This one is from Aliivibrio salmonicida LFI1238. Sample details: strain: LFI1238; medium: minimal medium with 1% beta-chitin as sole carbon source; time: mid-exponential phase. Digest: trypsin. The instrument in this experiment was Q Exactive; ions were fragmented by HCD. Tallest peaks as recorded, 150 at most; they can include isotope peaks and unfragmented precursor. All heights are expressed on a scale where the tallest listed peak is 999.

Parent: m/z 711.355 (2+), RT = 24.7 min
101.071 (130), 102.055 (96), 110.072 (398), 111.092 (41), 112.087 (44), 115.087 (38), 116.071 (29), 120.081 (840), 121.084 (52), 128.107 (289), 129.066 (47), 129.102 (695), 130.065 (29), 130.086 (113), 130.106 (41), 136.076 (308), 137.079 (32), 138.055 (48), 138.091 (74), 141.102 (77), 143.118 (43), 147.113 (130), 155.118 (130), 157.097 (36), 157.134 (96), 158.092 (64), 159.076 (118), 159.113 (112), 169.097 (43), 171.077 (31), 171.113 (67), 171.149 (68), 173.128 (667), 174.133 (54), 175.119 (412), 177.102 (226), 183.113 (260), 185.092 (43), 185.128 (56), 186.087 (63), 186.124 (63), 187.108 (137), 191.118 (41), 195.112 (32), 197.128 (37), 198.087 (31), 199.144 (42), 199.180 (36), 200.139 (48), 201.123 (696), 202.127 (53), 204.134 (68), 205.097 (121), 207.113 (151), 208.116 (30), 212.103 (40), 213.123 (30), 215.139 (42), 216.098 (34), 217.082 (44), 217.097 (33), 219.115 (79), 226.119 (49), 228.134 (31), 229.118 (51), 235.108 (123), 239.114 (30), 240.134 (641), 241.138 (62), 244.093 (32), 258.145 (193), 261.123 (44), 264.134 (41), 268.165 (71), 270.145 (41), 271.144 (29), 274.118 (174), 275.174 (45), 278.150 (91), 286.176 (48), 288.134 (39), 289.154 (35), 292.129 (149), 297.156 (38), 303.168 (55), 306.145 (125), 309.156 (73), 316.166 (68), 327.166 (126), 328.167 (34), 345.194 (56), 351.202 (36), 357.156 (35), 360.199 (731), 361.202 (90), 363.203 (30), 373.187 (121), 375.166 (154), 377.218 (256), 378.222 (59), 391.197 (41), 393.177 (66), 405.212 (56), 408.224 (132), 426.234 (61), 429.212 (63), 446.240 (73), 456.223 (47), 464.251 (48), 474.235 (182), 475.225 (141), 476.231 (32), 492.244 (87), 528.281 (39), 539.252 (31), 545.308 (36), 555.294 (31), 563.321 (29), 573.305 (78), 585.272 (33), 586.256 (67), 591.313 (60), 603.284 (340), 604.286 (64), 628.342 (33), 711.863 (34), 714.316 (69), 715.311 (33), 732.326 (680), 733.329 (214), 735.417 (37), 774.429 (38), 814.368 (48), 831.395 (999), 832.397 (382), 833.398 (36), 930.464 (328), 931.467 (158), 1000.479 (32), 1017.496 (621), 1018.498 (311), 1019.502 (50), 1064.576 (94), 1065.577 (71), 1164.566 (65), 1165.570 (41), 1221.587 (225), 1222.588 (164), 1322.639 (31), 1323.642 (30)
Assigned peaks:
ion	m/z
y(1) +R	175.12
y(3) +GQ	360.20
y(4) +D	475.23
y(5) +Q	603.28
y(6) +E	732.33
y(7) +V	831.40
y(8) +V	930.46
y(9) +S	1017.50
y(10) +F	1164.57
y(11) +G	1221.59
y(12) +T	1322.64
b(2) +VT	201.12
b(3) +G	258.15
b(4) +F	405.21
b(5) +S	492.24
b(6) +V	591.31
y(1)-NH3	158.09
y(5)-H2O	585.27
y(5)-NH3	586.26
y(6)-H2O	714.32
y(7)-NH3	814.37
b(2)-H2O	183.11
b(3)-H2O	240.13
b(5)-H2O	474.24
b(6)-H2O	573.31
a(2)	173.13
a(4)	377.22
a(5)	464.25
a(6)	563.32
int. TG	159.08
int. SV-CO	159.11
int. SV-H2O	169.10
int. VV-CO	171.15
int. GF-CO	177.10
int. GQ	186.09
int. SV	187.11
int. VV	199.14
int. GF	205.10
int. FS-CO	207.11
int. QD-CO	216.10
int. FS-H2O	217.10
int. VE	229.12
int. FS	235.11
int. QD	244.09
int. SVV-H2O	268.17
int. GFS-H2O	274.12
int. SVV	286.18
int. TGF-H2O	288.13
int. GFS	292.13
int. TGF	306.15
int. GFSV	391.20
int. TGFS	393.18
immonium Q	101.07
immonium E	102.06
immonium R-NH3	112.09
immonium F	120.08
immonium F 13C	121.08
a(2) 13C	174.13
b(2) 13C	202.13
int. FS-CO 13C	208.12
b(3)-H2O 13C	241.14
y(3) 13C	361.20
a(4) 13C	378.22
y(4) 13C	476.23
y(5) 13C	604.29
y(6) 13C	733.33
y(7) 13C	832.40
y(7) 13C2	833.40
y(8) 13C	931.47
y(9) 13C	1018.50
y(9) 13C2	1019.50
y(10) 13C	1165.57
y(11) 13C	1222.59
y(12) 13C	1323.64
Top candidate: VTGFSVVEQDGQR, firm, 99%
PTMs: none
Monoisotopic mass: 1420.6947 Da
Intensity explained: 70%
From protein: Outer-membrane lipoprotein carrier protein (lolA, B6ENN3)
Order taken from the database: G11-Q12